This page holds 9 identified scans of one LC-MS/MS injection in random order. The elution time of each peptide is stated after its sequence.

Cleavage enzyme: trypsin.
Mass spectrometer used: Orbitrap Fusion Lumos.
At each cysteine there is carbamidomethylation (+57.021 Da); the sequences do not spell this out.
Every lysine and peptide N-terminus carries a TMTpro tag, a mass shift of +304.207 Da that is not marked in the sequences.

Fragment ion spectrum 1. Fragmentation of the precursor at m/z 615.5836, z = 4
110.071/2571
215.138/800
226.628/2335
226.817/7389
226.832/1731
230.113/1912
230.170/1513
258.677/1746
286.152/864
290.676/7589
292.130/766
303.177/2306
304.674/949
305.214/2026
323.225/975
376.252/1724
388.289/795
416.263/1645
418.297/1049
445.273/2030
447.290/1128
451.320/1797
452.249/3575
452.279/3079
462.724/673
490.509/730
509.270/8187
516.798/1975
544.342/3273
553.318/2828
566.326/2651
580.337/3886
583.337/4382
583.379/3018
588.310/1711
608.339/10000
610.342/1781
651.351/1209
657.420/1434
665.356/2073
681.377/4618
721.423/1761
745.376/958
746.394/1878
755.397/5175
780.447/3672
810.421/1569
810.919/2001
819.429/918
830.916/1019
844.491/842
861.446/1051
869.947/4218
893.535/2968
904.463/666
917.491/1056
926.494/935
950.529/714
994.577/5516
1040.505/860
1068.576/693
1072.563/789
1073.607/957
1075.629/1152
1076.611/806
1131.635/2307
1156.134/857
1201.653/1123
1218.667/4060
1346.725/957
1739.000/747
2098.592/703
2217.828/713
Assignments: [(303.177, "y2"), (416.263, "y3"), (553.318, "y4"), (681.377, "y5"), (780.447, "y6"), (893.535, "y7"), (994.577, "y8"), (1131.635, "y9"), (566.326, "y9^2+"), (1218.667, "y10"), (1346.725, "y11"), (755.397, "y12^2+"), (819.429, "y13^2+"), (869.947, "y14^2+"), (926.494, "y15^2+"), (452.249, "b1"), (509.270, "b2"), (608.339, "b3"), (721.423, "b4"), (950.529, "b6"), (286.152, "y2-17"), (1201.653, "y10-17"), (665.356, "y11-17^2+"), (746.394, "y12-18^2+"), (810.421, "y13-18^2+"), (810.919, "y13-17^2+"), (861.446, "y14-17^2+"), (917.491, "y15-18^2+"), (445.273, "b2-64"), (544.342, "b3-64"), (657.420, "b4-64"), (215.138, "int IT"), (230.113, "int TQ"), (292.130, "int QY"), (110.071, "immonium H"), (305.214, "tag ion")]
Potential peptides:
  M[Oxidation]GVITQYQSHTLVQHIQR, probability 99%
Retention time: 52.5 min

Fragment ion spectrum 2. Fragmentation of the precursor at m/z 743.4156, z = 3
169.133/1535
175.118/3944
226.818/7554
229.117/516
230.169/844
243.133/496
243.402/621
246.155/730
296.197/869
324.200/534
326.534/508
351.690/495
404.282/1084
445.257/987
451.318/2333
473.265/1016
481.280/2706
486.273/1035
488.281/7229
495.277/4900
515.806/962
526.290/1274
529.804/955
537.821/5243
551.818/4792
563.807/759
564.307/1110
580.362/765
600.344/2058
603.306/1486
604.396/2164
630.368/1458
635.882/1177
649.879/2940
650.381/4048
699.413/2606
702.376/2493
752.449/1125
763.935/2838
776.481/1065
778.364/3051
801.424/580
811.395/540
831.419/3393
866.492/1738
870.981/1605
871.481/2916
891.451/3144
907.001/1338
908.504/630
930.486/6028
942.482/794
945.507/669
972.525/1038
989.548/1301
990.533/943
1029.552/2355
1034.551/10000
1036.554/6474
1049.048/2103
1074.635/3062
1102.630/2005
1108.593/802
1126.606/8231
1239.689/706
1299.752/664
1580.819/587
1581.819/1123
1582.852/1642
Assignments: [(175.118, "y1"), (488.281, "y4"), (603.306, "y5"), (702.376, "y6"), (351.690, "y6^2+"), (831.419, "y7"), (930.486, "y8"), (1029.552, "y9"), (1126.606, "y10"), (563.807, "y10^2+"), (1239.689, "y11"), (324.200, "b2^2+"), (989.548, "b6"), (495.277, "b6^2+"), (1102.630, "b7"), (551.818, "b7^2+"), (600.344, "b8^2+"), (649.879, "b9^2+"), (699.413, "b10^2+"), (763.935, "b11^2+"), (870.981, "b13^2+"), (1108.593, "y10-18"), (630.368, "b2-17"), (972.525, "b6-17"), (486.273, "b6-18^2+"), (1074.635, "a7"), (229.117, "int VE"), (243.133, "int LE"), (296.197, "int PVV"), (650.381, "b9^2+ M+1"), (871.481, "b13^2+ M+1")]
Potential peptides:
  RWPGSTLPVVEVDALER, probability 99%
Retention time: 79.7 min

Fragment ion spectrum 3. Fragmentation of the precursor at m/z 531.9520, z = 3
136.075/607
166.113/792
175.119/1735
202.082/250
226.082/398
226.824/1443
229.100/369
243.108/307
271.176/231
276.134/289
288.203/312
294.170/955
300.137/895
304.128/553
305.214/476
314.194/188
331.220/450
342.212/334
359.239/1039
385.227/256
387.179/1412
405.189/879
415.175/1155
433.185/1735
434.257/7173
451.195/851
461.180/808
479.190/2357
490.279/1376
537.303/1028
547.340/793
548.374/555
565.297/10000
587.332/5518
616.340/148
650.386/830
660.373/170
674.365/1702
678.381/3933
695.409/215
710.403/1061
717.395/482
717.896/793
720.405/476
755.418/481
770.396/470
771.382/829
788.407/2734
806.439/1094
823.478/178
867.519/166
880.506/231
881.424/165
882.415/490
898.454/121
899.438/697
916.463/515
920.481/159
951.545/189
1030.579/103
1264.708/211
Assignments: [(175.119, "y1"), (288.203, "y2"), (359.239, "y3"), (490.279, "y4"), (587.332, "y5"), (294.170, "y5^2+"), (674.365, "y6"), (788.407, "y7"), (916.463, "y8"), (434.257, "b1"), (565.297, "b2"), (678.381, "b3"), (806.439, "b4"), (920.481, "b5"), (271.176, "y2-17"), (342.212, "y3-17"), (770.396, "y7-18"), (771.382, "y7-17"), (898.454, "y8-18"), (899.438, "y8-17"), (660.373, "b3-18"), (537.303, "a2"), (650.386, "a3"), (202.082, "int NS"), (229.100, "int PM"), (243.108, "int QN"), (300.137, "int PMA"), (305.214, "tag ion")]
Potential peptides:
  EMLQNSPMALR, probability 99%
Retention time: 64.8 min

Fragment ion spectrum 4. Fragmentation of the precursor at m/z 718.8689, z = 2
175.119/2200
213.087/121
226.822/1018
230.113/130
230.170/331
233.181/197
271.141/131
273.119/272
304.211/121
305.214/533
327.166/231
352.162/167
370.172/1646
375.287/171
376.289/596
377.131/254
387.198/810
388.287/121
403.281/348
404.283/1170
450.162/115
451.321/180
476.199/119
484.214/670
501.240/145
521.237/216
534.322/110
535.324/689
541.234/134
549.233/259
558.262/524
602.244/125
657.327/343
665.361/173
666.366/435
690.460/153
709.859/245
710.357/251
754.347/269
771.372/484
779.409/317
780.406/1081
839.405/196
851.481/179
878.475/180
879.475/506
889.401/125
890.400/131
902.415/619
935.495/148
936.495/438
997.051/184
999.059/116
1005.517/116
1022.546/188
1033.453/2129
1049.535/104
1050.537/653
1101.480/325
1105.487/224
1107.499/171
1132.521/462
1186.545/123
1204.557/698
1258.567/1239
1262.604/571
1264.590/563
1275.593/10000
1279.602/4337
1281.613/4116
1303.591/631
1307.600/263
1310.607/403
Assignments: [(175.119, "y1"), (387.198, "y3"), (501.240, "y4"), (558.262, "y5"), (657.327, "y6"), (771.372, "y7"), (902.415, "y8"), (1033.453, "y9"), (404.283, "b1"), (535.324, "b2"), (666.366, "b3"), (780.406, "b4"), (879.475, "b5"), (936.495, "b6"), (1050.537, "b7"), (273.119, "y2-17"), (370.172, "y3-17"), (484.214, "y4-17"), (541.234, "y5-17"), (754.347, "y7-17"), (376.289, "a1"), (851.481, "a5"), (1022.546, "a7"), (709.859, "precursor-18^2+"), (710.357, "precursor-17^2+"), (271.141, "int NVG"), (377.131, "int MMN"), (476.199, "int MMNV"), (305.214, "tag ion")]
Potential peptides:
  VMMNVGNPDR, probability 99%
Retention time: 54.6 min

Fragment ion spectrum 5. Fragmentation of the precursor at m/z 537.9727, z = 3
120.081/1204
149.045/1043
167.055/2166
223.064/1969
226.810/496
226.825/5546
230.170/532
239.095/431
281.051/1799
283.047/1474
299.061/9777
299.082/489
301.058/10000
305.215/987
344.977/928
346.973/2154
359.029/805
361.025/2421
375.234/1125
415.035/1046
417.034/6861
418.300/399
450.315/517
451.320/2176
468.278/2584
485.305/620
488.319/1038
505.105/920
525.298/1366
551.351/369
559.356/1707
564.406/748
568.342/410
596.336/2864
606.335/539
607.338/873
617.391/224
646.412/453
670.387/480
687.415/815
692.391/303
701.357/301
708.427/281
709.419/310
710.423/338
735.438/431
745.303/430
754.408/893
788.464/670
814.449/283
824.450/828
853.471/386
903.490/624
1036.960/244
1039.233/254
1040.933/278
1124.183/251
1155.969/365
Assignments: [(375.234, "y3"), (488.319, "y4"), (559.356, "y5"), (687.415, "y6"), (788.464, "y7"), (903.490, "y8"), (468.278, "b1"), (596.336, "b2"), (709.419, "b3"), (824.450, "b4"), (670.387, "y6-17"), (692.391, "b3-17"), (568.342, "a2"), (305.215, "tag ion")]
Potential peptides:
  YQLDTQALSLR, probability 99%
Retention time: 69.3 min

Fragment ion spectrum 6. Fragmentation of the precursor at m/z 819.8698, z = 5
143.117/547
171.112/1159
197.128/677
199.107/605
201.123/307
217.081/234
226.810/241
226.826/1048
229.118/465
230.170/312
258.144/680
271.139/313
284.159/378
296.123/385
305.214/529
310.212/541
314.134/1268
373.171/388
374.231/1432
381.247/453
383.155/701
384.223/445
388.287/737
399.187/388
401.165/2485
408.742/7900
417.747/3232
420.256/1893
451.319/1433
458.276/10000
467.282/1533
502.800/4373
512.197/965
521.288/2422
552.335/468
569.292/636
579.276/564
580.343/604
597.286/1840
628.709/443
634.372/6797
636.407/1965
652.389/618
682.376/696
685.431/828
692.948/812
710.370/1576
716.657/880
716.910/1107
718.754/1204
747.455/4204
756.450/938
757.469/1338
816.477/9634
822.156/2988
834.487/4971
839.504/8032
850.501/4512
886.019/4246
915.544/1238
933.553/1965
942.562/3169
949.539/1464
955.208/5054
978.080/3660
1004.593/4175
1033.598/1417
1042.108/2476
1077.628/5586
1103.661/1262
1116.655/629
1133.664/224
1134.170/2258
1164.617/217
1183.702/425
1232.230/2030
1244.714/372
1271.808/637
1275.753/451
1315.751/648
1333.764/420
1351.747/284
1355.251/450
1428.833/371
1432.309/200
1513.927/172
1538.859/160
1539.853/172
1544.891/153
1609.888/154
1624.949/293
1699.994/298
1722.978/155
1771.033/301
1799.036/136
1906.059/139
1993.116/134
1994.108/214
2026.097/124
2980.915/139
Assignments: [(451.319, "y1"), (685.431, "y3"), (839.504, "y5"), (420.256, "y5^2+"), (1271.808, "y6"), (636.407, "y6^2+"), (692.948, "y7^2+"), (1513.927, "y8"), (757.469, "y8^2+"), (1699.994, "y10"), (850.501, "y10^2+"), (1771.033, "y11"), (886.019, "y11^2+"), (942.562, "y12^2+"), (628.709, "y12^3+"), (978.080, "y13^2+"), (652.389, "y13^3+"), (1042.108, "y14^2+"), (1077.628, "y15^2+"), (718.754, "y15^3+"), (1134.170, "y16^2+"), (756.450, "y16^3+"), (1183.702, "y17^2+"), (1232.230, "y18^2+"), (1275.753, "y19^2+"), (1432.309, "y22^2+"), (955.208, "y22^3+"), (521.288, "b2"), (634.372, "b3"), (747.455, "b4"), (834.487, "b5"), (933.553, "b6"), (1004.593, "b7"), (1103.661, "b8"), (1624.949, "y9-18"), (1033.598, "y14-17^2+"), (915.544, "b6-18"), (143.117, "int VA-28"), (171.112, "int VA"), (197.128, "int PV"), (199.107, "int PT"), (201.123, "int IS"), (217.081, "int TD"), (229.118, "int DL"), (258.144, "int SVA"), (271.139, "int AQA"), (284.159, "int SPV"), (296.123, "int PTD-18"), (310.212, "int PVI"), (314.134, "int PTD"), (381.247, "int PVIA"), (384.223, "int IAQA"), (399.187, "int DSPV"), (401.165, "int PTDS"), (580.343, "int PVIAQA"), (597.286, "int PTDSPV"), (305.214, "tag ion")]
Potential peptides:
  TDLISVAVEPTDSPVIAQALAGEEIKPGPHK, probability 98%
Retention time: 85.8 min

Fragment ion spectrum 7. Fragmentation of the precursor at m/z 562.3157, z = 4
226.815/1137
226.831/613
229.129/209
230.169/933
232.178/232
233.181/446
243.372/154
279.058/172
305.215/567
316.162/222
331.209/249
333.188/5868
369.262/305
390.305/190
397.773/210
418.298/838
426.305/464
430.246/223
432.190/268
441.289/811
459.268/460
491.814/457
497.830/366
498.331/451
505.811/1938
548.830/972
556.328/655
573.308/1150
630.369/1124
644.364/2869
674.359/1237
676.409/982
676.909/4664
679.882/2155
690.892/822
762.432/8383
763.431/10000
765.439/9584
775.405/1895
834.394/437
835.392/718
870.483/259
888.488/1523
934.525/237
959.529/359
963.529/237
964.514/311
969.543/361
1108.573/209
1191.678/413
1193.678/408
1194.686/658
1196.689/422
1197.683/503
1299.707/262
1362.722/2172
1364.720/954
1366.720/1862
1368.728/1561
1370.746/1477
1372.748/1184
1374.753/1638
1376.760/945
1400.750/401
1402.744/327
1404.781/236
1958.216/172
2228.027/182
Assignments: [(331.209, "y3"), (459.268, "y4"), (573.308, "y5"), (674.359, "y6"), (775.405, "y7"), (888.488, "y8"), (959.529, "y9"), (369.262, "b1^2+"), (397.773, "b2^2+"), (441.289, "b3^2+"), (505.811, "b4^2+"), (644.364, "b6^2+"), (679.882, "b7^2+"), (870.483, "y8-18"), (305.215, "tag ion")]
Potential peptides:
  KGSENYALTTNQGVR, probability 99%
Retention time: 45.7 min

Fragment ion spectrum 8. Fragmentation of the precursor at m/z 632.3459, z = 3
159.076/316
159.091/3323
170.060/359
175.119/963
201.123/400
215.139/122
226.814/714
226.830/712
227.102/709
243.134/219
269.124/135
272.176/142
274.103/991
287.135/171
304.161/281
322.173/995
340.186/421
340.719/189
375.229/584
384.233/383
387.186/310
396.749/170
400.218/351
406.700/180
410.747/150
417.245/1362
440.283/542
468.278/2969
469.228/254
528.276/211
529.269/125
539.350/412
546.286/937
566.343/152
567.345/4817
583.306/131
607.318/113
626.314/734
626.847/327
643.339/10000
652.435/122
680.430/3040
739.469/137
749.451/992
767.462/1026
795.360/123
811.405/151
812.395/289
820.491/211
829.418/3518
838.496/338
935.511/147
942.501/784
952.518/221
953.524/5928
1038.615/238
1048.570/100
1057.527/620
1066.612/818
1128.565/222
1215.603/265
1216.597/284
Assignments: [(175.119, "y1"), (304.161, "y2"), (417.245, "y3"), (546.286, "y4"), (643.339, "y5"), (322.173, "y5^2+"), (829.418, "y6"), (942.501, "y7"), (1057.527, "y8"), (529.269, "y8^2+"), (1128.565, "y9"), (1215.603, "y10"), (468.278, "b1"), (567.345, "b2"), (680.430, "b3"), (767.462, "b4"), (838.496, "b5"), (953.524, "b6"), (1066.612, "b7"), (287.135, "y2-17"), (400.218, "y3-17"), (528.276, "y4-18"), (626.314, "y5-17"), (811.405, "y6-18"), (812.395, "y6-17"), (406.700, "y6-17^2+"), (749.451, "b4-18"), (820.491, "b5-18"), (935.511, "b6-18"), (440.283, "a1"), (539.350, "a2"), (652.435, "a3"), (739.469, "a4"), (1038.615, "a7"), (159.076, "int SA"), (201.123, "int LS"), (215.139, "int EL-28"), (227.102, "int PE"), (243.134, "int EL"), (274.103, "int SAD"), (340.186, "int PEL"), (387.186, "int LSAD"), (469.228, "int PELE"), (159.091, "immonium W"), (1216.597, "y10 M+1")]
Potential peptides:
  YVLSADIWPELER, probability 99%
Retention time: 87.5 min

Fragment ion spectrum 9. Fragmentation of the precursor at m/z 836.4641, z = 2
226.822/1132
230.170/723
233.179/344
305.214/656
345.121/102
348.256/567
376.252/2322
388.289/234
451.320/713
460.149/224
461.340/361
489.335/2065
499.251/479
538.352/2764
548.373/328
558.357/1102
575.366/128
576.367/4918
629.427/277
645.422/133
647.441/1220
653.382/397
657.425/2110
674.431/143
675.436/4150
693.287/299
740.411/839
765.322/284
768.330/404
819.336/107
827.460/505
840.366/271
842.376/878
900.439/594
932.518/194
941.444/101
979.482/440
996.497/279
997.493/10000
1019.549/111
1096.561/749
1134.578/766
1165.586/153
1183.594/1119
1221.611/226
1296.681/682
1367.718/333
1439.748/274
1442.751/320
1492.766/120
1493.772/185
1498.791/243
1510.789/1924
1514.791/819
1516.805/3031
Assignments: [(451.320, "y1"), (538.352, "y2"), (653.382, "y3"), (740.411, "y4"), (900.439, "y5"), (997.493, "y6"), (499.251, "y6^2+"), (1096.561, "y7"), (1183.594, "y8"), (1296.681, "y9"), (376.252, "b1"), (489.335, "b2"), (576.367, "b3"), (675.436, "b4"), (932.518, "b6"), (1019.549, "b7"), (1134.578, "b8"), (1221.611, "b9"), (979.482, "y6-18"), (1165.586, "y8-18"), (558.357, "b3-18"), (657.425, "b4-18"), (348.256, "a1"), (461.340, "a2"), (548.373, "a3"), (647.441, "a4"), (827.460, "precursor-18^2+"), (345.121, "int PCS"), (460.149, "int PCSD"), (305.214, "tag ion")]
Potential peptides:
  ALSVPCSDSK, probability 99%
Retention time: 54.0 min